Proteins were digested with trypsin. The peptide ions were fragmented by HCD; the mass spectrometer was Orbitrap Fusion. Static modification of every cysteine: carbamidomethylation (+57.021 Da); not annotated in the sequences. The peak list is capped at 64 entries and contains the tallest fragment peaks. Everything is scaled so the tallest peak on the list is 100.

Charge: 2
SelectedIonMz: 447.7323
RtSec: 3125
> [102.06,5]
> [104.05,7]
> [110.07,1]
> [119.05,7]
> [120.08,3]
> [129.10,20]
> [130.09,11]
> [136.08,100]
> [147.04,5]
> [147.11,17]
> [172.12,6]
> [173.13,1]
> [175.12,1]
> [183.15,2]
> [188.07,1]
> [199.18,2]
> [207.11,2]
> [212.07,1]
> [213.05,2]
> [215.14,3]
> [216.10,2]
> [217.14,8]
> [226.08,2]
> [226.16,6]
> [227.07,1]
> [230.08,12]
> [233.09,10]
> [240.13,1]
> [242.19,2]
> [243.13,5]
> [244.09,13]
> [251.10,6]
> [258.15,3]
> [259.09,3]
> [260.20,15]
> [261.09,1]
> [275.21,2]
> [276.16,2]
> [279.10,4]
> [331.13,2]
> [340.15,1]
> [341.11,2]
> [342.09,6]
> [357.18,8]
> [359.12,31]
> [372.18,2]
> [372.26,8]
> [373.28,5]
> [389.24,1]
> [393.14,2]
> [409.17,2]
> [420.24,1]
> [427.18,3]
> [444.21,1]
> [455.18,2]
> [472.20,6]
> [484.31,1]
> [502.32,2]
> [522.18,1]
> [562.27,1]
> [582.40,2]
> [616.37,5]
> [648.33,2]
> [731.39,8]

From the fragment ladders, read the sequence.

With m/z 447.7323 and charge 2+, the precursor has a neutral mass of 893.450 Da.

y ions, from the C-terminus, starting at water plus a proton (19.018):
y1 147.11: +128.09 = K
y2 260.20: +113.09 = L/I
y3 373.28: +113.08 = L/I
y4 502.32: +129.04 = E
y5 616.37: +114.05 = N
y6 731.39: +115.02 = D
MH+ minus the last y ion: 163.07 = Y

The b ladder begins at 1.007 (a proton) and is read from the N-terminus:
b2 279.10: +278.09 = a gap (could be D + Y, or F + M, or M + M(+15.99), in either order)
b3 393.14: +114.04 = N
b4 522.18: +129.04 = E
From the final b ion to the full peptide (MH+, water subtracted): 354.27 = a gap, not read here

YDNEILK is the matched peptide, and its calculated mass is 893.449 Da. The ladders do not distinguish L from I.

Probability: 0.99
Assignments: 102.06: immonium E, 129.10: y1-H2O, 130.09: y1-NH3, 136.08: immonium Y, 147.11: y1, 215.14: int. EI-CO, 216.10: int. NE-CO, 226.08: int. NE-H2O, 230.08: int. DN, 242.19: y2-H2O, 243.13: int. EI, 244.09: int. NE, 251.10: a2, 260.20: y2, 261.09: b2-H2O, 279.10: b2, 341.11: int. DNE-H2O, 357.18: int. NEI, 359.12: int. DNE, 373.28: y3, 393.14: b3, 472.20: int. DNEI, 484.31: y4-H2O, 502.32: y4, 522.18: b4, 616.37: y5, 731.39: y6